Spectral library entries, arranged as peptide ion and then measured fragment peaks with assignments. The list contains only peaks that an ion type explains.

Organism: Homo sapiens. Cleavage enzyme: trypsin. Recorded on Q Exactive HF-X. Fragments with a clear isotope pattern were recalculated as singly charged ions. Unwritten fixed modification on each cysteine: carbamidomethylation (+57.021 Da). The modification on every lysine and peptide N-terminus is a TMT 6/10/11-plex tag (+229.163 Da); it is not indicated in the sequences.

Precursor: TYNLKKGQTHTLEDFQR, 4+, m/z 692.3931
101.071; 7 <imm Q>
110.071; 34 <imm H>
112.087; 9 <imm R-NH3>
120.081; 21 <imm F>
136.076; 9 <imm Y>
158.093; 10 <y1-NH3>
175.119; 61 <y1>
230.171; 100 <intact tag>
286.152; 5 <y2-NH3>
331.219; 10 <b1>
450.247; 73 <y3>
565.274; 14 <y4>
608.326; 6 <b3>
694.317; 10 <y5>
807.401; 17 <y6>
908.450; 25 <y7>
1045.508; 12 <y8>
1078.670; 7 <b5>
1146.558; 5 <y9>
1331.638; 6 <y11>
1593.013; 10 <a8>
1621.008; 21 <b8>
1694.062; 18 <a9>
1722.058; 16 <b9>
1831.121; 36 <a10>
1859.114; 35 <b10>
1932.161; 7 <a11>
1942.152; 15 <b11-H2O>
1960.160; 15 <b11>
2202.293; 10 <b13>
2273.290; 7 <y15>
2299.303; 11 <b14-H2O>
2317.319; 70 <b14>
2436.366; 9 <y16>
2575.409; 5 <b16-NH3>
P(correct): 99%